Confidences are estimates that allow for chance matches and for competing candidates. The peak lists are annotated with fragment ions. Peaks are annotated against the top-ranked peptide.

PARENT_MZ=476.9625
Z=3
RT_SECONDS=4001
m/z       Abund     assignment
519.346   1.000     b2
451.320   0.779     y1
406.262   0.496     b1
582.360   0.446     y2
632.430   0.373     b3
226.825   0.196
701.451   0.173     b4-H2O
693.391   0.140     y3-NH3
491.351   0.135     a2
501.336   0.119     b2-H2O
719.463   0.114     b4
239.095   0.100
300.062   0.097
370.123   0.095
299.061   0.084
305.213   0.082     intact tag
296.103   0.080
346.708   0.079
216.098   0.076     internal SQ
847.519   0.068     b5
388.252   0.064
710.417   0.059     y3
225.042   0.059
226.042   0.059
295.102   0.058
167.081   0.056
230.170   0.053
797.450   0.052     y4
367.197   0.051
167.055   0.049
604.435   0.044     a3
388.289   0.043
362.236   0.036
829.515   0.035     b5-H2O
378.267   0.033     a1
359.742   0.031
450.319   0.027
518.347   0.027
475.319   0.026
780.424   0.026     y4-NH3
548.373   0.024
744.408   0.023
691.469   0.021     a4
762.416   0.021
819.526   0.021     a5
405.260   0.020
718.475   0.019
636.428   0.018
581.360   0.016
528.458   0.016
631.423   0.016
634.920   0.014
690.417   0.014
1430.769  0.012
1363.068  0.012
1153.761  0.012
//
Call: (+304.21)-TILSQMK(+304.21)
Probability: 0.99
Chemical formula: C51[13C]14H115N11[15N]4O17S; Theoretical neutral mass: 1427.8667 Da; Intensity explained: 73%; Bonds covered: 6 of 6; Protein: Uncharacterized protein (Bd1937, Q6MLR9); Position in protein: 410-416; Species: Bdellovibrio bacteriovorus; Neutral mass: 1427.866 Da; Residues whose order the peaks leave open: none

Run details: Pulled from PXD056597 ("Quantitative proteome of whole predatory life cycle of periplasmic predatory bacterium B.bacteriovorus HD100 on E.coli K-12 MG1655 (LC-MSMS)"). Species: Bdellovibrio bacteriovorus HD100. Recorded for this sample: strain: HD100 and K-12 MG1655; material: cell pellet; genotype: wild type; medium: Ca/HEPES buffer. Digest: trypsin. The instrument used was Orbitrap Fusion Lumos.